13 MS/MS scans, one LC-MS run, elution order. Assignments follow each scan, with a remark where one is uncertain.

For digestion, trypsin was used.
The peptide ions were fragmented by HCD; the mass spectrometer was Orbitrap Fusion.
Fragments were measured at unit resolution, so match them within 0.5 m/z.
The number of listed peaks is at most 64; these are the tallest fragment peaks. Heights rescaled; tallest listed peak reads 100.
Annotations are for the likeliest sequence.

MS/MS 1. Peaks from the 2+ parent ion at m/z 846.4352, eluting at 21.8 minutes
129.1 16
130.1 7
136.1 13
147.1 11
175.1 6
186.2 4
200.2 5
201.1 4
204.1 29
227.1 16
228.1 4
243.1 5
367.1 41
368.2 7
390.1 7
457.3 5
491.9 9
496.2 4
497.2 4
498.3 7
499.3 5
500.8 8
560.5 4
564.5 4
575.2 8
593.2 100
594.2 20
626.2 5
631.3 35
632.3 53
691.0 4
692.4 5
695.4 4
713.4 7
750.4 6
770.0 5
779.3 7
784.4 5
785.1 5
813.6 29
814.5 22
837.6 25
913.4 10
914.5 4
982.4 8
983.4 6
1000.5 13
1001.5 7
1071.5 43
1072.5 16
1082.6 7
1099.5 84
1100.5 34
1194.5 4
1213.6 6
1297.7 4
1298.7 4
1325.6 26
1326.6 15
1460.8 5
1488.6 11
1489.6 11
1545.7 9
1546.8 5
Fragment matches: 129.1 a1, 136.1 imm(Y), 147.1 y1, 186.2 y2-H2O, 204.1 y2, 367.1 y3, 368.2 y3 M+1, 390.1 y7++, 491.9 b9-H2O++, 496.2 y4, 498.3 b4, 500.8 b9++, 575.2 y5-H2O, 593.2 y5, 594.2 y5 M+1, 626.2 b5, 692.4 y6, 695.4 b6-H2O, 713.4 b6, 779.3 y7, 784.4 b7, 837.6 parent-H2O++, 913.4 b8, 914.5 b8 M+1, 982.4 b9-H2O, 1000.5 b9, 1001.5 b9 M+1, 1071.5 a10, 1082.6 b10-NH3, 1099.5 b10, 1100.5 b10 M+1, 1194.5 y11, 1297.7 a12, 1325.6 b12, 1326.6 b12 M+1, 1460.8 a13, 1488.6 b13, 1489.6 b13 M+1, 1545.7 b14, 1546.8 b14 M+1
Top hit: RVLEQSAESVPEYGK [99%]
Calculated mass: 1690.8526 Da; Precursor neutral mass: 1690.856 Da; Termini: one end was not made by the enzyme

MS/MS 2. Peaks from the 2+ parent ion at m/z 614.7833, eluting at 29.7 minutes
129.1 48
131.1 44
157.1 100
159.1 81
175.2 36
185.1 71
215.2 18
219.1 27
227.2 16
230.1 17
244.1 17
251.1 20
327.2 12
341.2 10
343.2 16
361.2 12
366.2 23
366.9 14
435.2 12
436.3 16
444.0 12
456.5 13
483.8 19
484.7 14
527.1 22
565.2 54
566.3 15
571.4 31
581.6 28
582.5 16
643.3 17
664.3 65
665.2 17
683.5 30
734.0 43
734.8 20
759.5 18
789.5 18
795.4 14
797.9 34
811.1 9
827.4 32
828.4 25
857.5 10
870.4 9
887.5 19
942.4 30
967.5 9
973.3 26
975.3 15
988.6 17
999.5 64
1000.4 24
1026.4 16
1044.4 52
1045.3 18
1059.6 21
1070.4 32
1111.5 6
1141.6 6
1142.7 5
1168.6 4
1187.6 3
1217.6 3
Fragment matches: 131.1 a2, 157.1 y1-H2O, 159.1 b2, 175.2 y1, 230.1 b3, 565.2 b6 or y4, 571.4 y10++, 664.3 y5, 665.2 y5 M+1, 827.4 y6, 942.4 y7, 999.5 y8, 1000.4 y8 M+1, 1070.4 y9, 1141.6 y10, 1142.7 y10 M+1
Top hit: SAAGN(+0.98)YVFNER [85%] / SAAGNYVFN(+0.98)ER [5%]
Calculated mass: 1227.5520 Da; Precursor neutral mass: 1227.552 Da

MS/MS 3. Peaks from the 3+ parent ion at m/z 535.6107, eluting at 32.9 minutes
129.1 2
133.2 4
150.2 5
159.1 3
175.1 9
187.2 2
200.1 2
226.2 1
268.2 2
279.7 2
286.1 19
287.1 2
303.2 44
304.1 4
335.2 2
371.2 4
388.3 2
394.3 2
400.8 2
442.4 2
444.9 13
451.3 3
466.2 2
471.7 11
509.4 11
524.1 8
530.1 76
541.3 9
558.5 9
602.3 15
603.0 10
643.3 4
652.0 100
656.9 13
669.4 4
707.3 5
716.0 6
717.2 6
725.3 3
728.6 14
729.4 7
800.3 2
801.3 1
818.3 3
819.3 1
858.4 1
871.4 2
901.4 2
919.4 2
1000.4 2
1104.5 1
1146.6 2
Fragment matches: 175.1 y1 or b1, 286.1 b2-NH3, 303.2 b2, 371.2 y3-NH3, 388.3 y3, 394.3 y7++, 444.9 y8++, 451.3 b8-H2O++, 471.7 y13-H2O+++, 509.4 y9++, 524.1 b9++, 541.3 y5-NH3, 558.5 y5, 602.3 y11++, 652.0 y12++, 669.4 y6-NH3, 800.3 b7-H2O, 801.3 b7-H2O M+1, 818.3 b7, 819.3 b7 M+1, 919.4 b8, 1104.5 b10
Top hit: (+43.01)-MQVSVETTQGLGRR [85%]
Calculated mass: 1603.8100 Da; Precursor neutral mass: 1603.810 Da

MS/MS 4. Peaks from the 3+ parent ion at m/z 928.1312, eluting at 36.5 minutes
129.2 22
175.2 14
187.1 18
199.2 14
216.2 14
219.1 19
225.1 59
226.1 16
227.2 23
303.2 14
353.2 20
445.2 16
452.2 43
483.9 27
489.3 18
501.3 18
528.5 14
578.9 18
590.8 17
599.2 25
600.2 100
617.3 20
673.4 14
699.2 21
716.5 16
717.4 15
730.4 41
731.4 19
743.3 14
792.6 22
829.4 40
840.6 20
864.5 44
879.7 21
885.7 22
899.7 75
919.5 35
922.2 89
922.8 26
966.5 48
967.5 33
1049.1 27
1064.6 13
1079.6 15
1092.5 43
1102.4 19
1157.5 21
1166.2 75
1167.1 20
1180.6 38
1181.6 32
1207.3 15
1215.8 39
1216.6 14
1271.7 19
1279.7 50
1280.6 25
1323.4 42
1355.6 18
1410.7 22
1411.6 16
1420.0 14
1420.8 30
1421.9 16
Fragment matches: 225.1 b2, 303.2 y2, 353.2 b3, 452.2 b4, 483.9 y8++, 489.3 y4, 590.8 y10++, 599.2 b5, 617.3 y5, 673.4 b12++, 730.4 y6, 731.4 y6 M+1, 743.3 b14-H2O++, 829.4 y7, 879.7 b24+++, 922.2 parent-H2O+++, 966.5 y8, 967.5 y8 M+1, 1049.1 y19++, 1079.6 y9, 1092.5 y20++, 1102.4 b10, 1166.2 y21++, 1180.6 y10, 1181.6 y10 M+1, 1215.8 y22++, 1279.7 y11, 1280.6 y11 M+1, 1323.4 y24++
Top hit: HSQVFSTAEDNQ(+0.98)SAVTIHVLQGERK [60%] / HSQVFSTAEDN(+0.98)QSAVTIHVLQGERK [30%]
Precursor neutral mass: 2781.372 Da

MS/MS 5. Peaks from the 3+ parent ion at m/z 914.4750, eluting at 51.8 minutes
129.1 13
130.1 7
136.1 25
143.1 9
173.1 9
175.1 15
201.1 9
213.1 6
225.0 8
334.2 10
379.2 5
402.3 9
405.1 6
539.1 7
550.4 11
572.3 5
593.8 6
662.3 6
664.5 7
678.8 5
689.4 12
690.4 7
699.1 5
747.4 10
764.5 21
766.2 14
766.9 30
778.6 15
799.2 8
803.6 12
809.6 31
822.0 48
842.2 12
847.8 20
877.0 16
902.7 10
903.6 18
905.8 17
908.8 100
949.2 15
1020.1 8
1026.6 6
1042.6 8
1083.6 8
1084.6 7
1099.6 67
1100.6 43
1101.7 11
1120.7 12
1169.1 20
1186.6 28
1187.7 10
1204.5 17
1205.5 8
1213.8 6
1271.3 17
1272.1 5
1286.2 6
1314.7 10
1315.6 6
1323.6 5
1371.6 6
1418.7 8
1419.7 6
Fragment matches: 173.1 a2, 175.1 y1, 201.1 b2, 402.3 y3, 550.4 y10++, 593.8 y11++, 662.3 y12++, 689.4 y6, 690.4 y6 M+1, 747.4 y20+++, 778.6 b14++, 809.6 y22+++, 822.0 b15++, 847.8 y23+++, 877.0 y24+++, 903.6 y8, 908.8 parent-H2O+++, 1042.6 y18++ or b10, 1099.6 y10, 1100.6 y10 M+1, 1120.7 y20++, 1186.6 y11, 1187.7 y11 M+1, 1213.8 y22++, 1271.3 y23++, 1314.7 y24++, 1323.6 y12, 1418.7 b13, 1419.7 b13 M+1
Top hit: ISN(+0.98)GEGVERVFQTHSPVVDSISVKR [95%]
Calculated mass: 2740.4144 Da; Precursor neutral mass: 2740.403 Da

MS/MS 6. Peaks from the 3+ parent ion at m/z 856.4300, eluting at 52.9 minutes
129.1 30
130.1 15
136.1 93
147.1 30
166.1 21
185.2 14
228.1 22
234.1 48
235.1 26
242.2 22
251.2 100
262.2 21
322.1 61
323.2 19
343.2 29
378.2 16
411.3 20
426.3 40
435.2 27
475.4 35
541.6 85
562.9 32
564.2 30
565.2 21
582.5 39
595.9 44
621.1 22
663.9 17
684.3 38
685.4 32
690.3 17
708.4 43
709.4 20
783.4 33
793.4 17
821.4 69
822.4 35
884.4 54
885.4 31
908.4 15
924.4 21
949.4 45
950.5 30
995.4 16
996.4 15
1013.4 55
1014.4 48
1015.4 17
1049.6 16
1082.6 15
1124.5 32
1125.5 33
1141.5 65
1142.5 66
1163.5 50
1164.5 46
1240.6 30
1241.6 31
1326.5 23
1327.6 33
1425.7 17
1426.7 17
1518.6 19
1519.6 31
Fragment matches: 129.1 y1-H2O, 136.1 imm(Y), 147.1 y1, 251.2 b2, 322.1 b3, 411.3 b8++, 426.3 y4, 435.2 b4, 475.4 b9++, 564.2 b5, 582.5 b11++, 621.1 y11++, 663.9 b12++, 684.3 y6, 690.3 b7-H2O, 708.4 b7, 709.4 b7 M+1, 783.4 y7, 793.4 a8, 821.4 b8, 822.4 b8 M+1, 884.4 y8, 885.4 y8 M+1, 949.4 b9, 950.5 b9 M+1, 995.4 y9-H2O, 1013.4 y9, 1141.5 y10, 1163.5 b11, 1164.5 b11 M+1, 1240.6 y11, 1326.5 b12, 1425.7 b13, 1426.7 b13 M+1, 1518.6 y13
Top hit: LHALESGIQVDYVQETVEEHAAK with an M+1 precursor [85%]
Calculated mass: 2565.2711 Da; Precursor neutral mass: 2566.268 Da (M+1 peak)

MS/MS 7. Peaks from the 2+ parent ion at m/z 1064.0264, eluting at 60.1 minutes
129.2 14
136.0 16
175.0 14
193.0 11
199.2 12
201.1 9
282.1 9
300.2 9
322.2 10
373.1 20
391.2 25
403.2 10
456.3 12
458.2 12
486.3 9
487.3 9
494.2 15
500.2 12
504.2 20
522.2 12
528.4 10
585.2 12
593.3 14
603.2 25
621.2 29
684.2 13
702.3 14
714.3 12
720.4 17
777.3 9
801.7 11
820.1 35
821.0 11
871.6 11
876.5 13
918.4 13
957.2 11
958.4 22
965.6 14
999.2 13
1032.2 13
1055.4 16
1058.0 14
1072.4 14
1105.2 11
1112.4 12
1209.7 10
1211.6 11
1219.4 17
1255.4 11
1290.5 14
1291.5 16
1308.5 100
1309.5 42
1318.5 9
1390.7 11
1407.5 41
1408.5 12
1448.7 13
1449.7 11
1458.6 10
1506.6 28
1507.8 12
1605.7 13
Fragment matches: 136.0 imm(Y), 193.0 a2, 322.2 b3, 391.2 b4-H2O, 494.2 a5, 504.2 b5-H2O, 522.2 b5, 593.3 a6, 603.2 b6-H2O, 621.2 b6, 702.3 b7-H2O, 720.4 b7, 918.4 y8, 1055.4 y9, 1072.4 b11, 1112.4 y10, 1209.7 b12, 1211.6 y11, 1290.5 y12-H2O, 1291.5 y12-NH3, 1308.5 y12, 1309.5 y12 M+1, 1407.5 y13, 1408.5 y13 M+1, 1506.6 y14, 1507.8 y14 M+1, 1605.7 y15
Top hit: GYTSLVVVPVGHHSVEDFNA [90%]
Calculated mass: 2126.0433 Da; Precursor neutral mass: 2126.038 Da; Termini: one end was not made by the enzyme

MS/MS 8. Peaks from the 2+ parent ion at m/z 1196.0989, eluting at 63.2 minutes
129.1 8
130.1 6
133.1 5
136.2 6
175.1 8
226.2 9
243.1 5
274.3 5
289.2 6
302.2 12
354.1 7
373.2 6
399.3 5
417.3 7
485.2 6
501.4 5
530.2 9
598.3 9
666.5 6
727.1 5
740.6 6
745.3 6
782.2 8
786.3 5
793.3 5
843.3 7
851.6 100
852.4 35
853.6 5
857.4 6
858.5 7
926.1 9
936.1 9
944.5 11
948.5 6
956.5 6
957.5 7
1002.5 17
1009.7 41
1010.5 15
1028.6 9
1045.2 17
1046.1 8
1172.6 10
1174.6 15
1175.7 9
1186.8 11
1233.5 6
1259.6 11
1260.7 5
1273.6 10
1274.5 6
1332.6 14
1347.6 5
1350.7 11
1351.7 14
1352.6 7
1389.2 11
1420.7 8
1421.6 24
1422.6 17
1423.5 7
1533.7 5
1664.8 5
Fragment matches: 129.1 y1-H2O, 274.3 a3, 289.2 y3, 302.2 b3, 373.2 b4, 399.3 y4-H2O, 417.3 y4, 530.2 y5, 598.3 b6, 857.4 b8, 1002.5 y9, 1009.7 y18++, 1045.2 y19++, 1174.6 y11, 1175.7 y11 M+1, 1186.8 parent-H2O++, 1273.6 y12 or b12, 1420.7 y13, 1533.7 y14, 1664.8 y15
Top hit: MGIAPQQMLFVGDSRNDIQAAK with an M+1 precursor [80%] / MGIAPQQ(+0.98)MLFVGDSRNDIQAAK [10%]
Precursor neutral mass: 2390.183 Da (M+1 peak)

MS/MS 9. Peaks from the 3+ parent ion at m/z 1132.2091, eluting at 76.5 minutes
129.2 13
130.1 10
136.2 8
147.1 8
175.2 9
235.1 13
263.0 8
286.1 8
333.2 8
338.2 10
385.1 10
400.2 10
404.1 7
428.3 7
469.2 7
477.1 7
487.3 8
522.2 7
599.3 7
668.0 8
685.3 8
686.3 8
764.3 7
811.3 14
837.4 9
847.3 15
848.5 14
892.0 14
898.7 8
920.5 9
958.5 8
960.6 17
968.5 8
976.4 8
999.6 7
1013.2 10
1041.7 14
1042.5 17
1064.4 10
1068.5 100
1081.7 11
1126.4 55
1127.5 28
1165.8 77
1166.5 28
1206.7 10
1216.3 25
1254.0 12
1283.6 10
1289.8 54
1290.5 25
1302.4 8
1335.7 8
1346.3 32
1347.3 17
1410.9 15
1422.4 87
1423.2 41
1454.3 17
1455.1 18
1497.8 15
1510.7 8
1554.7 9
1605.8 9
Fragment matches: 136.2 imm(Y), 175.2 y1, 286.1 b3, 385.1 y3-H2O, 400.2 b4, 469.2 b5-H2O, 487.3 b5, 685.3 b7-H2O or b13++, 811.3 y20+++, 1013.2 y16++, 1064.4 b10, 1081.7 y17++, 1165.8 y19++, 1216.3 y20++, 1289.8 y21++, 1346.3 y22++, 1410.9 y23++, 1454.3 y24++, 1497.8 y25++, 1554.7 y26++
Top hit: SPTNSSEIFTPAHEENVRFIYEAWQGVER with an M+1 precursor [90%]
Calculated mass: 3392.6062 Da; Precursor neutral mass: 3393.605 Da (M+1 peak)

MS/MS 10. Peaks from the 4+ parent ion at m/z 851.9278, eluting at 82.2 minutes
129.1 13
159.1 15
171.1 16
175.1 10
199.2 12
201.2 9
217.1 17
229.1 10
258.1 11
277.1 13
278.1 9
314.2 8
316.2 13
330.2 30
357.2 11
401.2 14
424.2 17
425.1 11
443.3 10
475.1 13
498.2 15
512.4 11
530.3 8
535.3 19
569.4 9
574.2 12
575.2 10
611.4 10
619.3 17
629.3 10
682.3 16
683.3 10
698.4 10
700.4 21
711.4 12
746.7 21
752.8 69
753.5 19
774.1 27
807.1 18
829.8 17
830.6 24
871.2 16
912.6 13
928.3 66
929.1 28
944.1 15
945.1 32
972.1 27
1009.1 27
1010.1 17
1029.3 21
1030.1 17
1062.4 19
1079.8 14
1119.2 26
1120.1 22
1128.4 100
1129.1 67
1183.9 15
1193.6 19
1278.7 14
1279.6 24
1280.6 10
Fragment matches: none
Top hit: no peptide assigned
Precursor neutral mass: 3403.682 Da

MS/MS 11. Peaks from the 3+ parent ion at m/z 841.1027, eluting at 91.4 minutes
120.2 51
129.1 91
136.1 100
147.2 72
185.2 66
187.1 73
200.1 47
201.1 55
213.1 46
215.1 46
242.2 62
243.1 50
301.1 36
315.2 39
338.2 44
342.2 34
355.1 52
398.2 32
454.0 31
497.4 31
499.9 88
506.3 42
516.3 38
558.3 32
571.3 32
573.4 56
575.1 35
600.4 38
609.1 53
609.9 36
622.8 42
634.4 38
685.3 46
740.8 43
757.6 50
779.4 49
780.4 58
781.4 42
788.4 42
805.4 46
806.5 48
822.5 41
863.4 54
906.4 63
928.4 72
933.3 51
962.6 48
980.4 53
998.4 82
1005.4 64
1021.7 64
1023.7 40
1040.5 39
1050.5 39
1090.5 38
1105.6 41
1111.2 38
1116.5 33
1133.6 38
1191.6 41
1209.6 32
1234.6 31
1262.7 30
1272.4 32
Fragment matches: 129.1 y1-H2O, 147.2 y1, 242.2 b2, 355.1 b3, 506.3 y4, 571.3 b5, 609.1 b11++, 634.4 y5, 685.3 b6, 805.4 y6, 906.4 y7, 998.4 b9, 1005.4 y8, 1133.6 y9, 1234.6 y10
Top hit: QLIESNIAEFAATQVTK(+43.01)QDIMK [90%]
Calculated mass: 2520.2894 Da; Precursor neutral mass: 2520.286 Da

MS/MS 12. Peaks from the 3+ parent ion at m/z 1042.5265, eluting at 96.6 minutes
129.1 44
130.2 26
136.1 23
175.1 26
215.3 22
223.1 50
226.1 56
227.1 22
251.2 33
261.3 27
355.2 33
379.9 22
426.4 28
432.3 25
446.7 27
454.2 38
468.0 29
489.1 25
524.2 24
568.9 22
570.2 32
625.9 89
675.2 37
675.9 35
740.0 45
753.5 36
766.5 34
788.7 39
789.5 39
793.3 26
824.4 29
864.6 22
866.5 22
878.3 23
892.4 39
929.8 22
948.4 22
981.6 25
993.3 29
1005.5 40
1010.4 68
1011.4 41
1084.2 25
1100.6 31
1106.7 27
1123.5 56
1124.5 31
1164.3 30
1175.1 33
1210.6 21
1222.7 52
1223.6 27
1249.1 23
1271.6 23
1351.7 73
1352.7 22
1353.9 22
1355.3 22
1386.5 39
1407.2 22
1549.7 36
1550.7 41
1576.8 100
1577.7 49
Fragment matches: 136.1 imm(Y), 175.1 y1, 223.1 a2, 251.2 b2, 446.7 b7++, 524.2 y4, 568.9 b9++, 625.9 b10++, 675.2 b11++, 740.0 b12++, 766.5 y6, 788.7 y13++, 793.3 b6, 824.4 y14++ or b14++, 878.3 y7-NH3 or y22+++, 892.4 b7, 1005.5 b8, 1010.4 y8, 1011.4 y8 M+1, 1123.5 y9, 1124.5 y9 M+1, 1222.7 y10, 1223.6 y10 M+1, 1249.1 y21++, 1351.7 y11, 1549.7 b13, 1550.7 b13 M+1, 1576.8 y13, 1577.7 y13 M+1
Top hit: LHK(+43.01)AHYVLMNVEAPQEVIDELETTFR [80%]
Precursor neutral mass: 3124.558 Da

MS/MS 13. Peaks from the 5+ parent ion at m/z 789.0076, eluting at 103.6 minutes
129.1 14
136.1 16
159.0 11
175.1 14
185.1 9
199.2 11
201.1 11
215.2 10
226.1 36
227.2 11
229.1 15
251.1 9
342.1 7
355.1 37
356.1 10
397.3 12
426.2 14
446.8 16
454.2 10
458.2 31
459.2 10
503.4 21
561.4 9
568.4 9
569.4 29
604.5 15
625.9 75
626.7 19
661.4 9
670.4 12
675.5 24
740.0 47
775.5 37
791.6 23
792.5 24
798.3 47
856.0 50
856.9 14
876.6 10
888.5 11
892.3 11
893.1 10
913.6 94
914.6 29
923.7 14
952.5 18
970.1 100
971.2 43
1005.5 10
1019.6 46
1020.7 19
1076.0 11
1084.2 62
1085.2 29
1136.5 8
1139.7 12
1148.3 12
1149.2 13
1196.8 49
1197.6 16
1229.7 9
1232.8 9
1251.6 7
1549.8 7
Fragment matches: 136.1 imm(Y), 175.1 y1, 251.1 b2, 397.3 b6++, 446.8 b7++, 458.2 y4, 459.2 y4 M+1, 503.4 b8++, 625.9 b10++, 670.4 y11++ or y6-NH3, 675.5 b11++, 740.0 b12++, 775.5 b13++, 791.6 y13++, 798.3 y20+++, 856.0 y14++, 913.6 y15++, 952.5 b16++, 970.1 y16++, 1005.5 b8, 1019.6 y17++, 1084.2 y18++, 1136.5 b9, 1148.3 y19++, 1196.8 y20++, 1549.8 b13
Top hit: LHK(+43.01)AHYVLMNVEAPQEVIDELETTFRFNDAVIR [90%]
Calculated mass: 3939.9942 Da; Precursor neutral mass: 3940.002 Da